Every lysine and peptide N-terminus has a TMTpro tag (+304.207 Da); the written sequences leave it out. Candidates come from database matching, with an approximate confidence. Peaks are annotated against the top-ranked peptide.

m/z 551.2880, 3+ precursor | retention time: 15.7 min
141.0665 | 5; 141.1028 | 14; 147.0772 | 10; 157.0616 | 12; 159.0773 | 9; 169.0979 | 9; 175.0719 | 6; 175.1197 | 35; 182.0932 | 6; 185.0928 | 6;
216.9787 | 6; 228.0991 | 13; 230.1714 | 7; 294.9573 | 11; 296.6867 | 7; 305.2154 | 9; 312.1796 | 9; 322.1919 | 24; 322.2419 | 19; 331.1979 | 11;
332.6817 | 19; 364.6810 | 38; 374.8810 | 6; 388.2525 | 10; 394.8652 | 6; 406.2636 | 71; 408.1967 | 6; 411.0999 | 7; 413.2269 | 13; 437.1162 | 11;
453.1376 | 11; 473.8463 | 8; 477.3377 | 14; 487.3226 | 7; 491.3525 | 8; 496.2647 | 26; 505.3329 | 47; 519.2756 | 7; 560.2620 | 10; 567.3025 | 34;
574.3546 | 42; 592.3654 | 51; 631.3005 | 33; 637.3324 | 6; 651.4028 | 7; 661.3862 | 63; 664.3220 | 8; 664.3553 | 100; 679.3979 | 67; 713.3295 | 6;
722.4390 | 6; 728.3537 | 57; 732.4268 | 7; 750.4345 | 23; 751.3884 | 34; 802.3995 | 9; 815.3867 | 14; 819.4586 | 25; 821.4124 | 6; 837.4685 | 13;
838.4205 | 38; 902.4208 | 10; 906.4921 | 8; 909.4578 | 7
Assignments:
- 141.07: internal-SA-H2O
- 141.10: internal-PA-CO
- 147.08: internal-SS-CO
- 157.06: internal-SS-H2O
- 159.08: internal-SA
- 169.10: internal-PA
- 175.07: internal-SS
- 175.12: y1
- 185.09: internal-SP
- 305.22: intact tag
- 312.18: y2
- 332.68: y6-CH4SO^2
- 364.68: y6^2
- 406.26: b1
- 408.20: y7^2
- 413.23: y3
- 477.34: a2
- 487.32: b2-H2O
- 496.26: y4-CH4SO
- 505.33: b2
- 560.26: y4
- 567.30: y5-CH4SO
- 574.35: b3-H2O
- 592.37: b3
- 631.30: y5
- 651.40: a4
- 661.39: b4-H2O
- 664.36: y6-CH4SO
- 679.40: b4
- 722.44: a5
- 728.35: y6
- 732.43: b5-H2O
- 750.43: b5
- 751.39: y7-CH4SO
- 815.39: y7
- 819.46: b6-H2O
- 837.47: b6
- 838.42: y8-CH4SO
- 902.42: y8
- 906.49: b7-H2O
- 909.46: y9-CH4SO
Best candidate: TVSSASSPAM[Oxidation]THR
Probability correct: 99%
Could also be: none
Modified residues: oxidation on M10
Calculated monoisotopic mass: 1650.8320 Da
Cleavages seen: 12 of 12
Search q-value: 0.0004
Taxon: Mus musculus
Order taken from the database: none

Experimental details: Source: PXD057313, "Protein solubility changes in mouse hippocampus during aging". Organism: Mus musculus. Conditions of this sample: run type: fraction series; material: hippocampus; fraction: 34. The proteins had been digested by trypsin. Mass spectrometer: Orbitrap Exploris 480. Fragmentation method: HCD.